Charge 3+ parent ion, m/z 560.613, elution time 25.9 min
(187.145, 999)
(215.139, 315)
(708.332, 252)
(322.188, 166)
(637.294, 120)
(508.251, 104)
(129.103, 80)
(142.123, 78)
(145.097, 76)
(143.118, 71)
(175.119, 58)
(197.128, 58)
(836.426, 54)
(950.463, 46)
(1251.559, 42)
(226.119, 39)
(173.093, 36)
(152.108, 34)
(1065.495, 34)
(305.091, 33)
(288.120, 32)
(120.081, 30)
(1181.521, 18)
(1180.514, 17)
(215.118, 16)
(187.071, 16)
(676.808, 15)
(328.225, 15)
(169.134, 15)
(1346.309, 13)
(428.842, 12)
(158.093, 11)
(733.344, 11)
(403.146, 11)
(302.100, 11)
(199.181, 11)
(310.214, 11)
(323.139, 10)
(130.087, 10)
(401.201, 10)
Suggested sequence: TLLTADDNKAEGEFR 0.99
Modifications: none
Monoisotopic mass: 1678.8162 Da
Protein: Phosphoribosylformylglycinamidine synthase (SMACR_03769, A0A8S8ZIR4)
Residues: 398-412
Observed mass: 1678.817 Da
Stretches of unproven order: T1-L2
Peaks accounted for: 187.145 -> a2, 215.139 -> b2, 708.332 -> y6, 322.188 -> y2, 637.294 -> y5, 508.251 -> y4, 145.097 -> internal TA-CO, 175.119 -> y1, 197.128 -> b2-H2O, 836.426 -> y7, 950.463 -> y8, 1251.559 -> y11, 226.119 -> y3²⁺, 173.093 -> internal TA, 1065.495 -> y9, 288.120 -> internal TAD, 120.081 -> imm. F, 1181.521 -> y10 M+1, 1180.514 -> y10, 187.071 -> internal AD, 676.808 -> y12²⁺, 328.225 -> b3, 158.093 -> y1-NH3, 733.344 -> y13²⁺, 403.146 -> internal TADD, 302.100 -> internal ADD, 310.214 -> b3-H2O, 401.201 -> internal LTAD

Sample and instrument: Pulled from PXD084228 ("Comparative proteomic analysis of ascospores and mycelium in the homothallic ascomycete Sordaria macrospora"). Sample species: Sordaria macrospora. Sample conditions: genotype: wild type; medium: SWG medium. Proteolysis: trypsin. Fragmentation: HCD; instrument: Q Exactive HF.